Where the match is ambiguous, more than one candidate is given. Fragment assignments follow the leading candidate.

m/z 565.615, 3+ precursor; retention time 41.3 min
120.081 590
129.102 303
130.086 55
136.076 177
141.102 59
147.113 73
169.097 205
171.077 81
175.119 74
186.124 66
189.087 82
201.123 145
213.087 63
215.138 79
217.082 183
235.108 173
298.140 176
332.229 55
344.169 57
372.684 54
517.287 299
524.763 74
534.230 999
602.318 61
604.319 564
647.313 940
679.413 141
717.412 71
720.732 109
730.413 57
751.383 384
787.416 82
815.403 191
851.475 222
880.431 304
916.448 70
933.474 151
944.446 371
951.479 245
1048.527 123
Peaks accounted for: [(175.119, "y1"), (517.287, "y4"), (604.319, "y5"), (751.383, "y6"), (880.431, "y7"), (1048.527, "y9"), (524.763, "y9(2+)"), (534.230, "b4"), (647.313, "b5"), (372.684, "b6(2+)"), (815.403, "b7"), (944.446, "b8"), (344.169, "y2-NH3"), (916.448, "a8"), (141.102, "int. PA-CO"), (169.097, "int. PA"), (235.108, "int. FS"), (298.140, "int. PAE"), (120.081, "imm. F")]
Best hit: RDFDIPAEFSGVWR - 99%
Mods: none
Theoretical neutral mass: 1693.8213 Da
Bonds covered: 8 of 13
Organism: Homo sapiens
Measured neutral mass: 1693.823 Da
Order taken from the database: R1-D4, G11-W13

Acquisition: The biological source of the sample is Homo sapiens. Sample details: run type: fraction series; strain: MHCC97H; material: cells; health: hepatocellular carcinoma; method: Q Exactive, data-dependent LC-MS/MS; fraction: fraction 10. Fragmentation was carried out by HCD.